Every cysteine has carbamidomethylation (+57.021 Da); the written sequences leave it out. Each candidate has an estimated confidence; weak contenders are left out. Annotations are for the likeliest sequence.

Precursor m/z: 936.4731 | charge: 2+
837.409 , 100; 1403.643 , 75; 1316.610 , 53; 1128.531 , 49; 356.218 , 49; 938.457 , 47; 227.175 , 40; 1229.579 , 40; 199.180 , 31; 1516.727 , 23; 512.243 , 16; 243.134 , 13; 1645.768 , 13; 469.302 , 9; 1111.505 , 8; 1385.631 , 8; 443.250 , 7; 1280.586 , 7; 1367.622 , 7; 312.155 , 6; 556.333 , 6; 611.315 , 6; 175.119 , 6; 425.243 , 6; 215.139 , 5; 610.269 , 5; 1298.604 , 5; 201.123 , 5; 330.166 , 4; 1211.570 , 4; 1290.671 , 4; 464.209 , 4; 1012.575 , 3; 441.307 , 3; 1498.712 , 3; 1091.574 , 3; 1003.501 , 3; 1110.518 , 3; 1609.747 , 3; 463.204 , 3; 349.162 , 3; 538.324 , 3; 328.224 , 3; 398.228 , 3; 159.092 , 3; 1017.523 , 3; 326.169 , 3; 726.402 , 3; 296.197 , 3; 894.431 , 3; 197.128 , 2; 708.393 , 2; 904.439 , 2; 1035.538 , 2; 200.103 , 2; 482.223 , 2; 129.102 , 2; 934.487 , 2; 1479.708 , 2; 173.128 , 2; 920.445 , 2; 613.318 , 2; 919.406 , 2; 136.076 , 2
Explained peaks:
y(1) +R 175.119
y(4) +SSY 512.243
y(5) +V 611.315
y(7) +PE 837.409
y(8) +T 938.457
y(9) +W[+3.9949] 1128.531
y(10) +T 1229.579
y(11) +S 1316.610
y(12) +S 1403.643
y(13) +L 1516.727
y(14) +E 1645.768
b(2) +LL 227.175
b(3) +E 356.218
b(4) +L 469.302
b(5) +S 556.333
b(8) +STW[+3.9949] 934.487
b(9) +T 1035.538
y(8)-H2O 920.445
y(9)-H2O 1110.518
y(9)-NH3 1111.505
y(10)-H2O 1211.570
y(11)-H2O 1298.604
y(12)-H2O 1385.631
y(13)-H2O 1498.712
b(5)-H2O 538.324
b(7)-H2O 726.402
b(9)-H2O 1017.523
a(2) 199.180
a(3) 328.224
a(4) 441.307
internal-LS-CO 173.128
internal-LS 201.123
internal-LE-CO 215.139
internal-LE 243.134
internal-ELS-H2O 312.155
internal-PEV 326.169
internal-ELS 330.166
internal-LELS 443.250
Y immonium 136.076
W immonium 159.092
Matches:
* LLELSSTW[+3.9949]TPEVSSYR [strong]
Elemental formula: C83H130N20O29; Monoisotopic mass: 1870.9313 Da; Error: +0.2 ppm; Bonds covered: 11 of 15; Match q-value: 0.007; Stretches of unproven order: P10-E11, S13-Y15

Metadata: Sample species: Nicotiana benthamiana. Recorded for this sample: material: leaf nuclear fractions and isolated Cajal bodies; extract: fluorescence-activated sorted nuclei and particles, crosslink reversed; method: label-free, Orbitrap Exploris 480, top20 HCD; pooled peak list. Proteolysis: trypsin. The software merged each recognised isotope cluster into one peak at charge 1.